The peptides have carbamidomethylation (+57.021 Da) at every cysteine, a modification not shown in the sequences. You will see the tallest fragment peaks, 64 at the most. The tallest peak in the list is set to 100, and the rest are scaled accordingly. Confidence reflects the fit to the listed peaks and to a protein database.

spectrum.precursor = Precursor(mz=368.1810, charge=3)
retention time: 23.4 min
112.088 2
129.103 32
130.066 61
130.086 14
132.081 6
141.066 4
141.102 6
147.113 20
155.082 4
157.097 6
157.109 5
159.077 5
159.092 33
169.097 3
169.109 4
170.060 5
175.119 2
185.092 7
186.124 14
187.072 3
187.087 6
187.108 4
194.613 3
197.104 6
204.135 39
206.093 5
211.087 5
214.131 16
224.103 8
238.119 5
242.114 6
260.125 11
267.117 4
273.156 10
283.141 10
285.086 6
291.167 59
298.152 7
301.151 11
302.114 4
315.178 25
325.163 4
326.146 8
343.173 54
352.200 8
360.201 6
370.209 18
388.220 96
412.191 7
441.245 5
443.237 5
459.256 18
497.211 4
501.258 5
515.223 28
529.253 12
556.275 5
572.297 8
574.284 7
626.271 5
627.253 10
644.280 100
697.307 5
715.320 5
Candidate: RGEWDAPSGK
Reliability: 99%
Alternative assignments: nothing close
Error: +0.8 ppm; Matched intensity: 75%; Species: Homo sapiens
Matched peaks:
644.280	b5+
388.220	y4+
291.167	y3+
343.173	b3+
204.135	y2+
159.092	W immonium
129.103	y1-H2O+
315.178	a3+
147.113	y1+
459.256	y5+
370.209	y4-H2O+
214.131	b2+
186.124	y2-H2O+
130.086	y1-NH3+
529.253	b4+
273.156	y3-H2O+
627.253	b5-NH3+
326.146	b3-NH3+
224.103	int(PSG-H2O)
574.284	y6+
185.092	int(PS)
157.097	int(PS-CO)
141.102	int(AP-CO)
242.114	int(PSG)
197.104	b2-NH3+
441.245	y5-H2O+
501.258	a4+
715.320	b6+
697.307	b6-H2O+
159.077	int(GE-CO)
626.271	b5-H2O+
556.275	y6-H2O+
302.114	int(WD)
325.163	b3-H2O+
187.108	y2-NH3+
194.613	y4++
169.097	int(AP)
187.072	int(GE)
112.088	R-NH3 immonium

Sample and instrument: The biological material was derived from Homo sapiens. The digest was prepared with trypsin. MS/MS fragmentation: HCD.